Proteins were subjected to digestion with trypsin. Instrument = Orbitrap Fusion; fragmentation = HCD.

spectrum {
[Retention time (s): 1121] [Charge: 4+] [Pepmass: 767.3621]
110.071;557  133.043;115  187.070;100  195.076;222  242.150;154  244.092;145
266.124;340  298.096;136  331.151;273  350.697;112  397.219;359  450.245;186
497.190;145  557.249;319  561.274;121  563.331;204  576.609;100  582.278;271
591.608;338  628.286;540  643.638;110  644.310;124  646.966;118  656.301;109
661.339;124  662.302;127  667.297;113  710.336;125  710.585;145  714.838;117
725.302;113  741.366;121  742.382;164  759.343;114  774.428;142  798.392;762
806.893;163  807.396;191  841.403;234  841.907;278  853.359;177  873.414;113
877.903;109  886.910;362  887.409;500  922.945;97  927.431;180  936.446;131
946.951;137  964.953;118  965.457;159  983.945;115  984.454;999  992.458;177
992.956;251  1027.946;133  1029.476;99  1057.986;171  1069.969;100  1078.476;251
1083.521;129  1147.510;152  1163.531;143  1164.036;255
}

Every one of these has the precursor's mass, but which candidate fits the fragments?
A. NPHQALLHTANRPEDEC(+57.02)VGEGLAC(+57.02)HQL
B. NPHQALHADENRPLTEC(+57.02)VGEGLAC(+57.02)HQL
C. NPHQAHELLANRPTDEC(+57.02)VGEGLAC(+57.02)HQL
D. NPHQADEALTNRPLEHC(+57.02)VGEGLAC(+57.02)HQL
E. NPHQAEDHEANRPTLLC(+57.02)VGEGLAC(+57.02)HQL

It's A: NPHQALLHTANRPEDEC(+57.02)VGEGLAC(+57.02)HQL.

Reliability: secure, 99%
Identified fragments: 110.071 imm H, 133.043 imm C(cam), 187.070 GE internal, 195.076 b2-NH3, 242.150 y2-H2O, 244.092 GEG internal, 266.124 HQ internal, 298.096 C(+57.02)H internal, 331.151 b3-H2O, 397.219 y3, 450.245 HQAL internal, 497.190 AC(+57.02)HQ internal, 557.249 y4, 628.286 y5, 644.310 b6-NH3, 661.339 b6, 741.366 y6, 774.428 b7, 798.392 y7, 927.431 y8, 983.945 b17-NH3++, 984.454 y9, 992.458 b17++, 992.956 b17++ iso1, 1027.946 y18++, 1069.969 y19-NH3++, 1078.476 y19++, 1083.521 y10, 1163.531 b21++, 1164.036 b21++ iso1